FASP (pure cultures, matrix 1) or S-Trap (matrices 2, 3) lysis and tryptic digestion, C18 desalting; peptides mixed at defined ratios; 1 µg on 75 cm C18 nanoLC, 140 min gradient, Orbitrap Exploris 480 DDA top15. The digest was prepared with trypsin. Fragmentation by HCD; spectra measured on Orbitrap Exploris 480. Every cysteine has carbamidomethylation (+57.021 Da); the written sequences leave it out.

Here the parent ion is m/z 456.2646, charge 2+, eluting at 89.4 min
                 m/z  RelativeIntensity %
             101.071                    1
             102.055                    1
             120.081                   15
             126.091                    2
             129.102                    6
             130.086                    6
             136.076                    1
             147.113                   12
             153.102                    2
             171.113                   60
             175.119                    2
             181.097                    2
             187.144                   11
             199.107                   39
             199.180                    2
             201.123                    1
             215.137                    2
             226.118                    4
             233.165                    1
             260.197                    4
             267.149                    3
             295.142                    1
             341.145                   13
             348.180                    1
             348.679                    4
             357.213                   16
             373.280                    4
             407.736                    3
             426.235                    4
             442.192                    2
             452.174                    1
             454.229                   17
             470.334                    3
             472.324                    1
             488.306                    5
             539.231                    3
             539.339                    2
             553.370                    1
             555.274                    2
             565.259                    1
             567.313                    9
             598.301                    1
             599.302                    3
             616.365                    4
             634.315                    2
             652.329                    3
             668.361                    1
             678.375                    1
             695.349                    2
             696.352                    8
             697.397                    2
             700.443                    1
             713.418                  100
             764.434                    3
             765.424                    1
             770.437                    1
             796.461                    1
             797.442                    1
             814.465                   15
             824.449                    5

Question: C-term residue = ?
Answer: K, lysine.

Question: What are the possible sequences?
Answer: PTPQDIIK (high)

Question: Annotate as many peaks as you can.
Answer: {"147.113": "y(1) +K", "260.197": "y(2) +I", "373.280": "y(3) +I", "488.306": "y(4) +D", "616.365": "y(5) +Q", "713.418": "y(6) +P", "357.213": "y(6)(2+)", "814.465": "y(7) +T", "407.736": "y(7)(2+)", "199.107": "b(2) +PT", "652.329": "b(6)", "129.102": "y(1)-18", "130.086": "y(1)-17", "796.461": "y(7)-18", "797.442": "y(7)-17", "181.097": "b(2)-18", "634.315": "b(6)-18", "171.113": "a(2)", "226.118": "PQ internal", "341.145": "PQD internal", "442.192": "TPQD internal", "454.229": "PQDI internal", "567.313": "PQDII internal", "101.071": "Imm-Q"}

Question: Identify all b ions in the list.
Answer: b2 and b6.

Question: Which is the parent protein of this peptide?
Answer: ATP-dependent Clp protease ATP-binding subunit ClpX (clpX, Q1MIM6, Rhizobium johnstonii), residues 67 to 74; it is shared, with other genes numbering 1.

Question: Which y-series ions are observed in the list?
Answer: y1, y2, y3, y4, y5, y6 and y7.

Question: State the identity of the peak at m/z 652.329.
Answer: The peak at m/z 652.329 comes from b(6), that is, the first 6 residues (PTPQDI), charge 1+.